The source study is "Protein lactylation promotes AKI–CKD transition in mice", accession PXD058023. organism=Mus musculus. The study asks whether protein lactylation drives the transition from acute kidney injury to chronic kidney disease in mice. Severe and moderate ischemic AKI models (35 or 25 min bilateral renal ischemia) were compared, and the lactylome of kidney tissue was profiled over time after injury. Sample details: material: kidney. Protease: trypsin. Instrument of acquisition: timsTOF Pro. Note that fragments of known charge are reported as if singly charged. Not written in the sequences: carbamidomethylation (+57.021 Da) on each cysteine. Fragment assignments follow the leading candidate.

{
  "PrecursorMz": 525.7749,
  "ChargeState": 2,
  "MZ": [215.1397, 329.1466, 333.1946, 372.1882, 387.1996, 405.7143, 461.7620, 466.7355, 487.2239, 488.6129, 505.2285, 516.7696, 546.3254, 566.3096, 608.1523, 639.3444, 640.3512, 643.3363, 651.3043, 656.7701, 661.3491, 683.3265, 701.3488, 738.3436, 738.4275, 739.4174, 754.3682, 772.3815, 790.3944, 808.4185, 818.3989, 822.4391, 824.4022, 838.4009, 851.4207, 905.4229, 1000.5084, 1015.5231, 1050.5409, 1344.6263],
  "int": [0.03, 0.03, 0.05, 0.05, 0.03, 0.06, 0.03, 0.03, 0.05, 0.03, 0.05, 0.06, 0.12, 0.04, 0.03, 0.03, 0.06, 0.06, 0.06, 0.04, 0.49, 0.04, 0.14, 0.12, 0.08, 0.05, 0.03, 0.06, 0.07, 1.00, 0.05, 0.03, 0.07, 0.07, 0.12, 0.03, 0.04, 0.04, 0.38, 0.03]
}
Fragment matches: 215.1397 a2 | 372.1882 b3-H2O | 487.2239 b4-H2O | 505.2285 b4 | 516.7696 precursor-H2O++ | 546.3254 y4 | 643.3363 y5-H2O | 661.3491 y5 | 701.3488 b5-H2O | 772.3815 b6-H2O | 790.3944 b6 | 808.4185 y6 | 1050.5409 precursor
Top candidate: ELFDK[hydroxyisobutyryl]ANK 90%
Chemical formula: C47H75N11O16; Calculated monoisotopic mass: 1049.5393 Da; Mass error: -3.9 ppm; Share of listed intensity explained: 67%; Backbone bonds with an ion: 4 of 7; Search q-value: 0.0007; Protein's organism: Mus musculus; Order not fixed by the main ion series: E1-L2, K5-A6, N7-K8